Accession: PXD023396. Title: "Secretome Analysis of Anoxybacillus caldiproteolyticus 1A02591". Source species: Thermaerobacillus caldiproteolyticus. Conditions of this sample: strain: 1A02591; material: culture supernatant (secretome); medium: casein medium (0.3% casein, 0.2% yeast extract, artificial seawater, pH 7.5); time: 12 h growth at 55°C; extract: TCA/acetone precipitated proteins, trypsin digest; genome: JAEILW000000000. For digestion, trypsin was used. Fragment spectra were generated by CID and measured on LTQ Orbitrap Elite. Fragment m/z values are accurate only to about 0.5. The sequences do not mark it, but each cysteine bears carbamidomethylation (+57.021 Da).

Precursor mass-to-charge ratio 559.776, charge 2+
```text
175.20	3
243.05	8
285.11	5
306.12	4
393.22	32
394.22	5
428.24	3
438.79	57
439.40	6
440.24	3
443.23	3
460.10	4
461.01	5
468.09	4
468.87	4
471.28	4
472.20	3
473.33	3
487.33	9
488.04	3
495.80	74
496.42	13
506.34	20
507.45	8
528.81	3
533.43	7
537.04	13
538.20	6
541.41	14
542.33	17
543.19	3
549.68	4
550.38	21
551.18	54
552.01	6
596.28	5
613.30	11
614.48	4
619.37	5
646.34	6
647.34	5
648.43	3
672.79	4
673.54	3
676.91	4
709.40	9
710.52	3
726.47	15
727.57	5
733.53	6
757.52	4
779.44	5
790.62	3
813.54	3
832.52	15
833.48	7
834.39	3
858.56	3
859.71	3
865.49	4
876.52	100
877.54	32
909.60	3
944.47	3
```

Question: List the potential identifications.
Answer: GANPCIISMR
Confidence: high

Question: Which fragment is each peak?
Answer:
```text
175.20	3 y(1)
243.05	8 b(3)
285.11	5 n/a
306.12	4 y(2)
393.22	32 y(3)
394.22	5 y(3) iso1
428.24	3 n/a
438.79	57 y(7)^2+
439.40	6 n/a
440.24	3 n/a
443.23	3 n/a
460.10	4 n/a
461.01	5 n/a
468.09	4 n/a
468.87	4 n/a
471.28	4 n/a
472.20	3 n/a
473.33	3 n/a
487.33	9 n/a
488.04	3 n/a
495.80	74 y(8)^2+
496.42	13 n/a
506.34	20 y(4)
507.45	8 y(4) iso1
528.81	3 n/a
533.43	7 n/a
537.04	13 n/a
538.20	6 n/a
541.41	14 n/a
542.33	17 n/a
543.19	3 n/a
549.68	4 n/a
550.38	21 n/a
551.18	54 parent-H2O^2+
552.01	6 n/a
596.28	5 b(6)-NH3
613.30	11 b(6)
614.48	4 b(6) iso1
619.37	5 y(5)
646.34	6 n/a
647.34	5 n/a
648.43	3 n/a
672.79	4 n/a
673.54	3 n/a
676.91	4 n/a
709.40	9 b(7)-NH3
710.52	3 b(7)-NH3 iso1
726.47	15 b(7)
727.57	5 b(7) iso1
733.53	6 n/a
757.52	4 n/a
779.44	5 y(6)
790.62	3 n/a
813.54	3 b(8)
832.52	15 n/a
833.48	7 n/a
834.39	3 n/a
858.56	3 y(7)-H2O
859.71	3 n/a
865.49	4 n/a
876.52	100 y(7)
877.54	32 y(7) iso1
909.60	3 n/a
944.47	3 b(9)
```

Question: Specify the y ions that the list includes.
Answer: y1, y2, y3, y4, y5, y6, y7 and y8.